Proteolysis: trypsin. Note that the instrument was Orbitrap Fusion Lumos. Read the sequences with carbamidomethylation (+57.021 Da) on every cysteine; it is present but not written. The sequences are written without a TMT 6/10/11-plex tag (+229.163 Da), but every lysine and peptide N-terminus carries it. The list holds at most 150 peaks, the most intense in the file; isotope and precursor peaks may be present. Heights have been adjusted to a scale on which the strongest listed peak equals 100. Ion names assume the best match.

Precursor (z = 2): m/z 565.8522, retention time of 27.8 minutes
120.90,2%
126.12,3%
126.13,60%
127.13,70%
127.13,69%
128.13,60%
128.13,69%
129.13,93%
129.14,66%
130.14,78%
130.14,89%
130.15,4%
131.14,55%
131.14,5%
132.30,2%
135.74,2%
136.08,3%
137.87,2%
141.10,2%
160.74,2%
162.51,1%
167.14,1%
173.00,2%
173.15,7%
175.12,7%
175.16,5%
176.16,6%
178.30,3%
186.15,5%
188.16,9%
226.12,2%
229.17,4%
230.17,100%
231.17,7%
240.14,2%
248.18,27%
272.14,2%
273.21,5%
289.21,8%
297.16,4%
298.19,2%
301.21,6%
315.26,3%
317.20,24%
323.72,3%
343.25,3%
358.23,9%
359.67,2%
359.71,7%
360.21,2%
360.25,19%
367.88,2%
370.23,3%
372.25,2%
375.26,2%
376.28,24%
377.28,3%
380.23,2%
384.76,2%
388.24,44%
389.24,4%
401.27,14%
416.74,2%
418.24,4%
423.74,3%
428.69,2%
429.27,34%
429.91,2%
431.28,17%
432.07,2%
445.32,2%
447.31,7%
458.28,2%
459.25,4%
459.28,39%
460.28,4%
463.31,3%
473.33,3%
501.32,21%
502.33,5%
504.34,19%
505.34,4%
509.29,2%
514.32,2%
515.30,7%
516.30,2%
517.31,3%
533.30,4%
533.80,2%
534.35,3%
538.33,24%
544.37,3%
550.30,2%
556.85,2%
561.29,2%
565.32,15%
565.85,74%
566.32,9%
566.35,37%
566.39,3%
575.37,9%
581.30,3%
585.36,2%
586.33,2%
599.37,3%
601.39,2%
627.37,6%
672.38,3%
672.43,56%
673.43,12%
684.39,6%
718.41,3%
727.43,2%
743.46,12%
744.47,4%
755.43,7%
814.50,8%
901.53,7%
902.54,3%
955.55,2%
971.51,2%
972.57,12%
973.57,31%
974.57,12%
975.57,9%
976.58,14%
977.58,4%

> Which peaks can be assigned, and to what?
y1 (376.28), y2 (473.33), y3 (601.39), y4 (672.43), y5 (743.46), b1 (301.21), b2 (388.24), b3 (459.28), b6 (755.43), b2-H2O (370.23), a1 (273.21), a2 (360.25), a3 (431.28), a6 (727.43), parent-H2O 2+ (556.85), parent 2+ (565.85), int. AQP (297.16), intact tag (230.17), reporter (126.12), reporter (126.13), reporter (127.13), reporter (127.13), reporter (128.13), reporter (128.13), reporter (129.13), reporter (129.14), reporter (130.14), reporter (130.14), reporter (130.15), reporter (131.14), reporter (131.14), intact tag isotope (231.17), y1 isotope (377.28), b2 isotope (389.24), b3 isotope (460.28), parent 2+ isotope (566.35), y4 isotope (673.43), y5 isotope (744.47)

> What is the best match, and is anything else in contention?
ASAAQPK
How sure: 95%
Other possibilities: n/a

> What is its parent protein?
Nucleolar MIF4G domain-containing protein 1 (Nom1, Q3UFM5), residues 151 to 157.

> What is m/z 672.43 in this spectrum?
m/z 672.43 is identified as y4, representing the last 4 residues (AQPK), charge 1+.